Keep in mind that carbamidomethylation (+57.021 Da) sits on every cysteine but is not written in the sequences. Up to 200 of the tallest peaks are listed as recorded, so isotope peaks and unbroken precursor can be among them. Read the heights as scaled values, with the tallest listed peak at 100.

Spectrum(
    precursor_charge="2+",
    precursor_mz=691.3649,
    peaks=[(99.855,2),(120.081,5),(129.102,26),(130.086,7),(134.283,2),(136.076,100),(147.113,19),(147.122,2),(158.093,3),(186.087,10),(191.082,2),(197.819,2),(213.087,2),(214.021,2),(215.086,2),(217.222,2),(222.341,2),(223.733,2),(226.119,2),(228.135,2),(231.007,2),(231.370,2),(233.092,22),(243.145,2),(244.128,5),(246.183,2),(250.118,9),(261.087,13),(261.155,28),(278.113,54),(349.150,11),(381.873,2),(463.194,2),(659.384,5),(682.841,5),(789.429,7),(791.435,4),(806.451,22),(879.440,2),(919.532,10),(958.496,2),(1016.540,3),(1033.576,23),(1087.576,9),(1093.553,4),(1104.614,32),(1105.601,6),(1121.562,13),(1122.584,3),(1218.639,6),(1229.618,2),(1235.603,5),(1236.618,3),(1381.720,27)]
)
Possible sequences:
1. YNANIFRLENK: 99%
Modifications: none | Formula: C62H96N18O18 | Matched intensity: 84% | Bonds covered: 8 of 10 | Species: Nitrososphaera viennensis | Observed mass: 1380.715 Da | Residues whose order the peaks leave open: Y1-N2, L8-E9
Assignments: 120.081: immonium F; 129.102: y1-H2O; 130.086: y1-NH3; 136.076: immonium Y; 147.113: y1; 158.093: NA-CO internal; 186.087: NA internal; 228.135: NI internal; 243.145: y2-H2O; 244.128: y2-NH3; 250.118: a2; 261.087: b2-NH3; 261.155: y2; 278.113: b2; 349.150: b3; 463.194: b4; 659.384: y5; 789.429: y6-NH3; 806.451: y6; 879.440: b7; 919.532: y7; 1016.540: y8-NH3; 1033.576: y8; 1087.576: y9-NH3; 1104.614: y9; 1121.562: b9; 1235.603: b10; 1381.720: p

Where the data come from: Species: Nitrososphaera viennensis EN76. Sample details: strain: EN76; material: cells; treatment: copper limitation (TETA chelator); time: 13 days; extract: TRIzol protein extract. Protease: trypsin. Data acquired on Q Exactive Plus. The peak lists were processed by MaxQuant, which moves fragments of known charge to their 1+ m/z.